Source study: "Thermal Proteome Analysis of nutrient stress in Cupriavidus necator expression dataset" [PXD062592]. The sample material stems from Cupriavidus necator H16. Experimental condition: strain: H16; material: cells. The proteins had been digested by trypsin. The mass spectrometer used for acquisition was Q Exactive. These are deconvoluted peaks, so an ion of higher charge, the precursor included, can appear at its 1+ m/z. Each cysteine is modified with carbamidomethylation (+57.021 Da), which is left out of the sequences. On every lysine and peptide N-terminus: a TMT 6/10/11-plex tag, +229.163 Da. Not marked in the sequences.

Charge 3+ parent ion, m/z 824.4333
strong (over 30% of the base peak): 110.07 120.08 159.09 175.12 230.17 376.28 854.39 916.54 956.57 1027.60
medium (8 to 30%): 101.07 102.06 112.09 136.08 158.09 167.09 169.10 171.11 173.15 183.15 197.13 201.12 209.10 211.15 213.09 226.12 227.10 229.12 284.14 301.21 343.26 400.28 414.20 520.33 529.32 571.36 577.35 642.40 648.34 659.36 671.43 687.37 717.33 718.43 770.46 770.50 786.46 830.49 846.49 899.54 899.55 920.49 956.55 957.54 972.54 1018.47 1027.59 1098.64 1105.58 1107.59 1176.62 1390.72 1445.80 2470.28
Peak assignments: H immonium at 110.07; W immonium at 159.09; cleaved tag at 230.17; y1 at 376.28; b5 at 770.46; y7-H2O at 956.55; Q immonium at 101.07; b6 at 972.54; b3 at 529.32; b4 at 642.40; E immonium at 102.06; y7-NH3 at 957.54; b1 at 301.21; y6 at 846.49; y9 at 1176.62; y4 at 718.43; y8 at 1105.58; b2 at 400.28; b8++ at 648.34
First choice: AVEIQW(+15.99)WHAMQGALNDK
Match confidence: leaning, 65%
Other possibilities: AVEIQWW(+15.99)HAMQGALNDK [doubtful, 25%]; AVEIQWWH(+15.99)AMQGALNDK [doubtful, 10%]
The peaks do not settle the modification site.
Organism: Cupriavidus necator; Measured neutral mass: 2470.278 Da